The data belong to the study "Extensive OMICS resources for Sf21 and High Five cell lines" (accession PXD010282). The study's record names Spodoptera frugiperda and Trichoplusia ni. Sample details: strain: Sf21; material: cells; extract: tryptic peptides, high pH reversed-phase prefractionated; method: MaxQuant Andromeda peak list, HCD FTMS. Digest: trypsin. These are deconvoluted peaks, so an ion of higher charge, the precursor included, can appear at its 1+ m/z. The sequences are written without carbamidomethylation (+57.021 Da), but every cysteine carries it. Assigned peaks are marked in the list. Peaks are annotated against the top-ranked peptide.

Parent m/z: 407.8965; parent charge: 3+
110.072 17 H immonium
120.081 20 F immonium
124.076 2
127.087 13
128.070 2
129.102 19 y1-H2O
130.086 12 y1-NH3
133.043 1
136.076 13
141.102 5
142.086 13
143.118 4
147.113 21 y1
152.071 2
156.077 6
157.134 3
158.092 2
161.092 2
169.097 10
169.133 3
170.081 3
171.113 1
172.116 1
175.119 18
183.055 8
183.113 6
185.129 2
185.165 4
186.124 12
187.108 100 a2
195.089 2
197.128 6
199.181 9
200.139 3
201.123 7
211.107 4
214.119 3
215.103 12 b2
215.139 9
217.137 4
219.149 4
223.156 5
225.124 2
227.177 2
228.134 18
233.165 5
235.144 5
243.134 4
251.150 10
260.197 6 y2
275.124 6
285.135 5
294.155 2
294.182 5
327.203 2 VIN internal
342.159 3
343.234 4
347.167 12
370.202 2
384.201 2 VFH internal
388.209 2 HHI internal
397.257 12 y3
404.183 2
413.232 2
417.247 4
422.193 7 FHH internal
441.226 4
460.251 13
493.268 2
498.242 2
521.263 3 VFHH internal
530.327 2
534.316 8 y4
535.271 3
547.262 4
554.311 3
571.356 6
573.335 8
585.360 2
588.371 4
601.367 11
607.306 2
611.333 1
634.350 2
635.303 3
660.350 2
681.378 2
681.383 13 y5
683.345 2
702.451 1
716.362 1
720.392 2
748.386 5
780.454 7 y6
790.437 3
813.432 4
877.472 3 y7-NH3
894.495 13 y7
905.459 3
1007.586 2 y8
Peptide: DVINVFHHIK
Chance of being right: 0.99
Modified residues: none; Calculated mass: 1220.6666 Da; Share of listed intensity explained: 42%; Bond coverage: 8 of 9; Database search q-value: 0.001; Neutral mass: 1220.668 Da; Order not shown by the fragments: D1-V2